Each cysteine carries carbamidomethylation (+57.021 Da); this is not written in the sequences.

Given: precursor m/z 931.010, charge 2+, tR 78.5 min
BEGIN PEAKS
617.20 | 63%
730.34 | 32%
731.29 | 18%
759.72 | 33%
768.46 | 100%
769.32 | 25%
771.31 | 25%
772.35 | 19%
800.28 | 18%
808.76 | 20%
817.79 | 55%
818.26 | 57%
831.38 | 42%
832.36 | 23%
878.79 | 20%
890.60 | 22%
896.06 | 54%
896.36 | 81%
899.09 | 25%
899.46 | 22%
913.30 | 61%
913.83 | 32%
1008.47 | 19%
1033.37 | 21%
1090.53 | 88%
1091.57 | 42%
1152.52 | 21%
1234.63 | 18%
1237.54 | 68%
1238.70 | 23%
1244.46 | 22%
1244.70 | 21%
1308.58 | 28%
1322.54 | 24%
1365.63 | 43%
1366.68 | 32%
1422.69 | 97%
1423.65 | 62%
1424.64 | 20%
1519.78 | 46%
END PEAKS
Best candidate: IIVLGGAM[Oxidation]GTTTLNADAVK (confident)
Molecular formula: C80H141N21O27S
Matched intensity: 57%
Backbone bonds with an ion: 11 of 18
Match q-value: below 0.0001
Protein match: Large ribosomal subunit protein uL10 (rplJ, A0A154IQ58)
Observed mass: 1860.005 Da
Ion assignments: y6 at 617.20 | y7 at 730.34 | y7 M+1 at 731.29 | y16++ at 768.46 | b8 at 771.31 | y17++ at 817.79 | y8 at 831.38 | y8 M+1 at 832.36 | y10 at 1033.37 | y11 at 1090.53 | y11 M+1 at 1091.57 | y12 at 1237.54 | y12 M+1 at 1238.70 | b13 at 1244.70 | y13 at 1308.58 | y14 at 1365.63 | y14 M+1 at 1366.68 | y15 at 1422.69 | y15 M+1 at 1423.65

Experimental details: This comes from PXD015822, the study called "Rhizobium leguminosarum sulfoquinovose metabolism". Species sampled: Rhizobium cf. leguminosarum. Sample details: material: whole cell lysate; treatment: sulfoquinovose. Enzymatic digestion was performed using trypsin. Measured on LTQ Orbitrap Elite (CID). Fragment tolerance: 0.5 m/z.